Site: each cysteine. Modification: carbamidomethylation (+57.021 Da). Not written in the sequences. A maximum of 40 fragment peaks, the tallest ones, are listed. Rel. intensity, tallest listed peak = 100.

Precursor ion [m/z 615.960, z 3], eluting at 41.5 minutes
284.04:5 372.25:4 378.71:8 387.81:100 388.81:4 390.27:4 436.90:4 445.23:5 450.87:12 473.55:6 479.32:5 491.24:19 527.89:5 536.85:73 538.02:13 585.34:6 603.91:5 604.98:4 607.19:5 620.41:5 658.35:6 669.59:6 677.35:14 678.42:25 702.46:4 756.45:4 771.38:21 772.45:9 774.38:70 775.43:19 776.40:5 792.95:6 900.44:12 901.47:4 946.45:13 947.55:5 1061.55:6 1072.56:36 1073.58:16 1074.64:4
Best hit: LRSEDGIEGDPGETQSR [very high]
Modified residues: none; Formula: C73H120N24O32; Calculated monoisotopic mass: 1844.8500 Da; Backbone bonds with an ion: 10 of 16; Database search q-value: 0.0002; Taxon: Canis lupus; Measured neutral mass: 1844.858 Da; Order not shown by the fragments: L1-G6, S16-R17
Peak identities: 372.25 -> y3-H2O+, 387.81 -> y7++, 390.27 -> y3+, 445.23 -> y8++, 450.87 -> b8++, 479.32 -> b9++, 491.24 -> y4+, 527.89 -> b10-H2O++, 536.85 -> b10++, 585.34 -> b11++, 620.41 -> y5+, 658.35 -> b6+, 677.35 -> y6+, 678.42 -> b13++, 756.45 -> y7-H2O+, 771.38 -> b7+, 772.45 -> b7+ 13C, 774.38 -> y7+, 775.43 -> y7+ 13C, 792.95 -> b15++, 900.44 -> b8+, 901.47 -> b8+ 13C, 946.45 -> y9+, 947.55 -> y9+ 13C, 1072.56 -> b10+, 1073.58 -> b10+ 13C

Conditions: Material from Canis lupus familiaris was analysed. The sample: strain: MDCK; material: extracellular vesicles from conditioned medium; medium: MEM with 5% exosome-depleted FBS; extract: ultracentrifugation pellet, tryptic digest. Digestion was done with trypsin. Analysis was carried out on LTQ Orbitrap Elite. Fragment tolerance: 0.5 m/z.